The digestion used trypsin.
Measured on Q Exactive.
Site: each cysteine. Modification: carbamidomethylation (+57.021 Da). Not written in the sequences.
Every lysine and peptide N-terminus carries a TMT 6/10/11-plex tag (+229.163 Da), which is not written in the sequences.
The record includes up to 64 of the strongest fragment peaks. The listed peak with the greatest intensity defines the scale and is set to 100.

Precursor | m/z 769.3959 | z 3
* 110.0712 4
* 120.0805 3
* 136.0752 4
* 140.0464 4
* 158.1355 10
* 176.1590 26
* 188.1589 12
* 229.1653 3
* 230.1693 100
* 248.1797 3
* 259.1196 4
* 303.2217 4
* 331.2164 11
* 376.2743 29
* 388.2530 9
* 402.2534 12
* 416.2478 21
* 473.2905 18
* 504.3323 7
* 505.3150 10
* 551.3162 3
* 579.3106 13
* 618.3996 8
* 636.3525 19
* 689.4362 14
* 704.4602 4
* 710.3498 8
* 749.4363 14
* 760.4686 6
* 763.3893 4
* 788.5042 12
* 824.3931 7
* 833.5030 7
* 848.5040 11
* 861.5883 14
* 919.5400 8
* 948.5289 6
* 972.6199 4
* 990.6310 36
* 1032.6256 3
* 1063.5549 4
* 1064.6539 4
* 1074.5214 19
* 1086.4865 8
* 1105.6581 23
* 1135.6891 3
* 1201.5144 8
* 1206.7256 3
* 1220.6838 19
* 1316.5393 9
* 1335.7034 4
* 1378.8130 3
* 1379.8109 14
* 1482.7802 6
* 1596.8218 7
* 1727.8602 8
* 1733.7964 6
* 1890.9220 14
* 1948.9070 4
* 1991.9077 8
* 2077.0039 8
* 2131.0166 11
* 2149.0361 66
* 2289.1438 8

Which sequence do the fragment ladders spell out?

Precursor: m/z 769.3959; charge: 3+; neutral mass: 2305.166 Da.

With water plus a proton (19.018) as the starting point, the y ladder from the C-terminus reads:
y1 376.2743: +357.2565 = K(+229.16)
y2 504.3323: +128.0580 = Q
y3 861.5883: +357.2560 = K(+229.16)
y4 990.6310: +129.0427 = E
y5 1105.6581: +115.0271 = D
y6 1220.6838: +115.0257 = D
y7 1335.7034: +115.0196 = D
y8 1482.7802: +147.0768 = F
y9 1596.8218: +114.0416 = N
y10 1727.8602: +131.0384 = M
y11 1890.9220: +163.0618 = Y
What remains between the final y ion and the whole peptide (MH+)? 415.25 = W with the terminal +229.16

b ladder (N-terminus first), start = proton (1.007):
b1 416.2478: +415.2405 = W with the terminal +229.16
b2 579.3106: +163.0628 = Y
b3 710.3498: +131.0392 = M
b4 824.3931: +114.0433 = N
b6 1086.4865: +262.0934 = a gap (could be D + F, or M + M, in either order)
b7 1201.5144: +115.0279 = D
b8 1316.5393: +115.0249 = D

The matched peptide reads WYMNFDDDEKQK and has a calculated mass of 2305.166 Da.

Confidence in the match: 99%
Peak assignments: imm(F) at 120.0805; imm(Y) at 136.0752; tag ion at 230.1693; y1+ at 376.2743; a1+ at 388.2530; b1+ at 416.2478; y2+ at 504.3323; a2+ at 551.3162; b2+ at 579.3106; b3+ at 710.3498; parent-H2O+++ at 763.3893; b4+ at 824.3931; y3+ at 861.5883; y4-H2O+ at 972.6199; y4+ at 990.6310; b6+ at 1086.4865; y5+ at 1105.6581; b7+ at 1201.5144; y6+ at 1220.6838; b8+ at 1316.5393; y7+ at 1335.7034; y8+ at 1482.7802; y9+ at 1596.8218; y10+ at 1727.8602; y11+ at 1890.9220